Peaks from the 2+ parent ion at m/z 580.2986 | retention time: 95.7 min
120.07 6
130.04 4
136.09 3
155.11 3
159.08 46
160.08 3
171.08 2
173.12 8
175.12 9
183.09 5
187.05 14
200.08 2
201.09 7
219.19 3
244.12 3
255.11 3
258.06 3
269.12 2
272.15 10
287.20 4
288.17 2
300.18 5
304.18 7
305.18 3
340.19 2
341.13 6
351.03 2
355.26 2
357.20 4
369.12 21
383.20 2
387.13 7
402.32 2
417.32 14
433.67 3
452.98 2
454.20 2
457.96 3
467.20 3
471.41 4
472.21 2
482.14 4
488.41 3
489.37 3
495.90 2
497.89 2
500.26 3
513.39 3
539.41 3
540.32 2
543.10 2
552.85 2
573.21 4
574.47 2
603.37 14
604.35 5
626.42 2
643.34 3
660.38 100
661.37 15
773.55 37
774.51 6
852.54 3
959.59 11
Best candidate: EAWLGWLER (very high)
Modifications: none | Monoisotopic mass: 1158.5822 Da | Precursor mass error: +0.4 ppm | Matched intensity: 68% | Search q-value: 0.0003 | From protein: Alpha/beta hydrolase (N4G62_00235, A0ABU5LKI9) | Protein positions: 166-174 | Precursor neutral mass: 1158.583 Da
Peak assignments:
120.07 6 none
130.04 4 none
136.09 3 none
155.11 3 none
159.08 46 imm W
160.08 3 none
171.08 2 none
173.12 8 a2+
175.12 9 y1+
183.09 5 b2-H2O+
187.05 14 none
200.08 2 none
201.09 7 b2+
219.19 3 none
244.12 3 none
255.11 3 none
258.06 3 none
269.12 2 none
272.15 10 none
287.20 4 y2-NH3+
288.17 2 none
300.18 5 none
304.18 7 y2+
305.18 3 none
340.19 2 none
341.13 6 none
351.03 2 none
355.26 2 none
357.20 4 none
369.12 21 b3-H2O+
383.20 2 none
387.13 7 b3+
402.32 2 none
417.32 14 y3+
433.67 3 none
452.98 2 none
454.20 2 none
457.96 3 none
467.20 3 none
471.41 4 none
472.21 2 none
482.14 4 none
488.41 3 none
489.37 3 none
495.90 2 none
497.89 2 none
500.26 3 b4+
513.39 3 none
539.41 3 none
540.32 2 none
543.10 2 none
552.85 2 none
573.21 4 none
574.47 2 none
603.37 14 y4+
604.35 5 y4+ isotope
626.42 2 none
643.34 3 y5-NH3+
660.38 100 y5+
661.37 15 y5+ isotope
773.55 37 y6+
774.51 6 y6+ isotope
852.54 3 none
959.59 11 y7+

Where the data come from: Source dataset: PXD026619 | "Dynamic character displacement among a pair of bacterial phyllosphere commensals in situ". Species listed for the study: Rhizobium sp. Leaf68 and Sphingomonas sp. Leaf257. Digest: trypsin. The measurements used Orbitrap Fusion as the mass spectrometer and HCD for fragmentation. The fragment scans are low resolution (about ±0.5 m/z).